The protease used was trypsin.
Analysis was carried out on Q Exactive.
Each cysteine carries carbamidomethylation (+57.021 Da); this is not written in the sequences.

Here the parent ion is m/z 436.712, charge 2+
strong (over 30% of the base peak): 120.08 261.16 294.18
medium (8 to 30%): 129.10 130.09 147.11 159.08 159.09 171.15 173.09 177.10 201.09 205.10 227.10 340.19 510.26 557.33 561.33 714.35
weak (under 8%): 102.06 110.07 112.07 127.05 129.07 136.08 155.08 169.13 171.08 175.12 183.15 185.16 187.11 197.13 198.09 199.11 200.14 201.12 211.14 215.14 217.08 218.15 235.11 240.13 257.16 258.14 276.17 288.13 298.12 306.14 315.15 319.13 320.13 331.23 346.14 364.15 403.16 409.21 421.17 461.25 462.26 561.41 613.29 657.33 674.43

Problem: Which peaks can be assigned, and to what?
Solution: immonium F 120.08 | y1-H2O 129.10 | y1-NH3 130.09 | y1 147.11 | b2 159.08 | b3-H2O 198.09 | y2-H2O 276.17 | internal-GFT-H2O 288.13 | y2 294.18 | internal-GFT 306.14 | internal-FTD-H2O 346.14 | internal-FTD 364.15 | y3 409.21 | internal-GFTD 421.17 | y4 510.26 | y5 657.33 | y6 714.35

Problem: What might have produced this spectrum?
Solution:
1. SAGFTDFK: firm